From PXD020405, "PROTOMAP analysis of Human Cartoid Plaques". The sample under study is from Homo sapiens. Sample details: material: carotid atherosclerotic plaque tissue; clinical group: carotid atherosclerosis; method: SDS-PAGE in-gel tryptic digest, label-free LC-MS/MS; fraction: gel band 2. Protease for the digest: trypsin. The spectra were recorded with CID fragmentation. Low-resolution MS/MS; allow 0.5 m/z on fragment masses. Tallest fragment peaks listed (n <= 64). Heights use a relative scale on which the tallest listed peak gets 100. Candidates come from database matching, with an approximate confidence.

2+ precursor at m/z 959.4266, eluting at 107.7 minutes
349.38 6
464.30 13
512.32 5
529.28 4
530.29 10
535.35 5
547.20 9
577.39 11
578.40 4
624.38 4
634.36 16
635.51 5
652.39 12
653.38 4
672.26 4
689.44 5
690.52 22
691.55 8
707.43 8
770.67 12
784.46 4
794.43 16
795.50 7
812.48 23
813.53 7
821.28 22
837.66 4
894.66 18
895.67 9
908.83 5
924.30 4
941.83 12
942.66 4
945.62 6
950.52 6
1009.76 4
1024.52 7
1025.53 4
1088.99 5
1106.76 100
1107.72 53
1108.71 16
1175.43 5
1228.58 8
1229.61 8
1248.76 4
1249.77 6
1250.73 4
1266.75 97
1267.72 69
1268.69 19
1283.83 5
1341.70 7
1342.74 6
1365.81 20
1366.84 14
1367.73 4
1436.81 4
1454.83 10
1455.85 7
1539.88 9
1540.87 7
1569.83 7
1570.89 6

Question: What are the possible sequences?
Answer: GGYTC(pam)VC(cam)PDGFLLDSSR [probable, 90%]

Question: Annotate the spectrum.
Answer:
mz,ion
349.38,y3
464.30,y4
577.39,y5
690.52,y6
837.66,y7
894.66,y8
1009.76,y9
1106.76,y10
1266.75,y11
1365.81,y12
1539.88,y13
770.67,y13²⁺
821.28,y14²⁺
652.39,b6
812.48,b7
1024.52,b9
1228.58,b11
1341.70,b12
1454.83,b13
1569.83,b14
1248.76,y11-H2O
1249.77,y11-NH3
535.35,b5-H2O
634.36,b6-H2O
794.43,b7-H2O
1436.81,b13-H2O
624.38,a6
784.46,a7
578.40,y5 13C
635.51,b6-H2O 13C
653.38,b6 13C
691.55,y6 13C
795.50,b7-H2O 13C
813.53,b7 13C
895.67,y8 13C
1025.53,b9 13C
1107.72,y10 13C
1229.61,b11 13C
1250.73,y11-NH3 13C
1267.72,y11 13C
1342.74,b12 13C
1366.84,y12 13C
1455.85,b13 13C
1540.87,y13 13C
1570.89,b14 13C

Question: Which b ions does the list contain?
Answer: b6, b7, b9, b11, b12, b13 and b14.